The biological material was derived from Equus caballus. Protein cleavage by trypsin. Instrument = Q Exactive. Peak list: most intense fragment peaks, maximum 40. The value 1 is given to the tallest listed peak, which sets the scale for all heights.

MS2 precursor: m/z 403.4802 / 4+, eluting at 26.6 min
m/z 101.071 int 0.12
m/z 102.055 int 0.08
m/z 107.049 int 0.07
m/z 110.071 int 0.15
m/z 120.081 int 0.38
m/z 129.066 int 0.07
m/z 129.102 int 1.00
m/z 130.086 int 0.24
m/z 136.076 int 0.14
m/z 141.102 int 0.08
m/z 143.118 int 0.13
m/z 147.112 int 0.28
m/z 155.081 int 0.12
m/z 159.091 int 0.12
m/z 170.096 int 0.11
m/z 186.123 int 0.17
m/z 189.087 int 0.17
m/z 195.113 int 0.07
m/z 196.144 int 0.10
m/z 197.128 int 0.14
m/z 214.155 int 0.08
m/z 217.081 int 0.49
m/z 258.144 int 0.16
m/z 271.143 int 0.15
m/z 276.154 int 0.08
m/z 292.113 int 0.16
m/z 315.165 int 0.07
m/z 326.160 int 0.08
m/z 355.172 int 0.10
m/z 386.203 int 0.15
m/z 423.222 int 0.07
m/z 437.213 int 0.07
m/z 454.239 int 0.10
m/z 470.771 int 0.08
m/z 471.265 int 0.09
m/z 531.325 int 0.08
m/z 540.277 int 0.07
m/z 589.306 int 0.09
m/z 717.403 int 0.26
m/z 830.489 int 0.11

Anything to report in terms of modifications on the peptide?
No, none.

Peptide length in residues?
It has 14 residues.

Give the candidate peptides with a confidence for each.
AGKEPGLQIWRVEK
ID confidence: confident, 99%

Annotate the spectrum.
[(101.07, "a2"), (102.06, "Imm-E"), (120.08, "b3-H2O²⁺"), (129.07, "b2"), (129.10, "y1-H2O"), (130.09, "y1-NH3"), (147.11, "y1"), (159.09, "Imm-W"), (258.14, "y2-H2O"), (276.15, "y2"), (315.17, "int(GKE)"), (386.20, "b4"), (470.77, "y7-H2O²⁺"), (471.27, "y7-NH3²⁺"), (531.33, "y4"), (540.28, "b6"), (717.40, "y5"), (830.49, "y6")]

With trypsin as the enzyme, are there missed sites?
2: after K3 and R11.

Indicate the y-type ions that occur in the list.
y1, y2, y4, y5 and y6.

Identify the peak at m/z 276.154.
At m/z 276.154: y2, corresponding to the last 2 residues (EK), charge 1+.

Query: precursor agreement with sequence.
Error -1.4 ppm vs. calculated m/z 403.4808.